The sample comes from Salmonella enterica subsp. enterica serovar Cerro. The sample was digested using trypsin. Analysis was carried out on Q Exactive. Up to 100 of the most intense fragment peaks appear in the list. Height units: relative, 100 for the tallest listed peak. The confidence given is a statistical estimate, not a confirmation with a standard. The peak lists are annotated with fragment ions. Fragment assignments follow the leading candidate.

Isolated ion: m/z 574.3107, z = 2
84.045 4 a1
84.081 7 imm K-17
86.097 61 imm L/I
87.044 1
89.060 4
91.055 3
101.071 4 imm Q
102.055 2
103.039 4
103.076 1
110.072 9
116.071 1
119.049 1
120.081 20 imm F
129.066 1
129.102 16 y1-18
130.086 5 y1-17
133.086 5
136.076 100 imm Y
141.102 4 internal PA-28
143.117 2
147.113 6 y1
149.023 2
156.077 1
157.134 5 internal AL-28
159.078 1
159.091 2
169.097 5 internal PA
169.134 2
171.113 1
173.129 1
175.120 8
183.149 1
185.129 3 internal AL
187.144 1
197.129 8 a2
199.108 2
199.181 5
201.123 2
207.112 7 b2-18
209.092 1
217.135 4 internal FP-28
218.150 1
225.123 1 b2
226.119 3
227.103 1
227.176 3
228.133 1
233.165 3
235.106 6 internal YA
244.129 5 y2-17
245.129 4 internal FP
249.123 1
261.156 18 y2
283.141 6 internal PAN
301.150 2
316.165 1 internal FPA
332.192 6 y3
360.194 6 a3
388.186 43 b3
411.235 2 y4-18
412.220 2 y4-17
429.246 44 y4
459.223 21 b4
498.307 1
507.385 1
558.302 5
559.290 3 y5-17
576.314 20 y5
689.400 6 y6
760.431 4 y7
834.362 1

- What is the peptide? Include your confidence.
  * [Gln->pyro-Glu]-QIYALFPANK 0.99

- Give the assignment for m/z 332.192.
  The peak at m/z 332.192 belongs to y3, i.e. the last 3 residues (ANK), charge 1+.